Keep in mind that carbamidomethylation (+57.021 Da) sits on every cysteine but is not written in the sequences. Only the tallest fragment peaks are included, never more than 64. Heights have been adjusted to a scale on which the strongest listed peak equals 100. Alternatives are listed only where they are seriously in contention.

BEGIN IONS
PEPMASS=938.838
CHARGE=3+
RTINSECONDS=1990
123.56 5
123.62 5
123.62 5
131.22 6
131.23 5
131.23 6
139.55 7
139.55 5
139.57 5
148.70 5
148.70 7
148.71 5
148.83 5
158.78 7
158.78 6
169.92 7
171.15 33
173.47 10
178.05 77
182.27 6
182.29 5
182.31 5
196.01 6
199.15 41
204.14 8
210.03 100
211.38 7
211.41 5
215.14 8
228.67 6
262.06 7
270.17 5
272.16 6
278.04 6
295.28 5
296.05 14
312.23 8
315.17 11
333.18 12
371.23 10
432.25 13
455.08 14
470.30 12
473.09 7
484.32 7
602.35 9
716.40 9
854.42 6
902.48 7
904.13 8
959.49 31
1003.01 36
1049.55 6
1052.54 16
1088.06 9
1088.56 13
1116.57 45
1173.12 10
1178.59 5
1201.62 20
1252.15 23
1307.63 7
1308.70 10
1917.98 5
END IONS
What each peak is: {"171.15": "a2", "199.15": "b2", "204.14": "y2", "215.14": "int(IT)", "272.16": "int(ITG)", "312.23": "b3", "315.17": "y3-H2O", "333.18": "y3", "371.23": "int(VITG)", "432.25": "y4", "470.30": "b5", "602.35": "y6", "716.40": "y7", "854.42": "y15^2", "902.48": "y8", "959.49": "y17^2", "1003.01": "y18^2", "1049.55": "y9", "1052.54": "y19^2", "1088.06": "y20^2", "1088.56": "y20^2 iso1", "1116.57": "y21^2", "1173.12": "y22^2", "1178.59": "y10", "1201.62": "y23^2", "1252.15": "y24^2", "1307.63": "y11", "1308.70": "y25^2", "1917.98": "y17"}
Putative IDs:
1) VVITGLGAVSPLGNTKEEFWNGLVEGK: 0.99
Formula: C128H204N32O39
Monoisotopic mass: 2813.4963 Da
Intensity explained: 52%
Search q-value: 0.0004
Source protein: 3-oxoacyl-(Acyl-carrier-protein) synthase, KASII (fabB, Q1Q0M9)
Residues: 5-31
Species: Kuenenia stuttgartiensis
Observed mass: 2813.492 Da
Order not shown by the fragments: P11-L12, G13-K16, G22-L23, G26-K27

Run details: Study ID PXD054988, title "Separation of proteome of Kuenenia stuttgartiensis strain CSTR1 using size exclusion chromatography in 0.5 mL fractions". Source species: Candidatus Kuenenia stuttgartensis. The sample: run type: fraction series; strain: CSTR1; material: cell extract; extract: size exclusion fraction F18 (0.5 mL); fraction: F18. Digested with trypsin. Tandem mass spectra were obtained on Orbitrap Fusion by means of HCD fragmentation.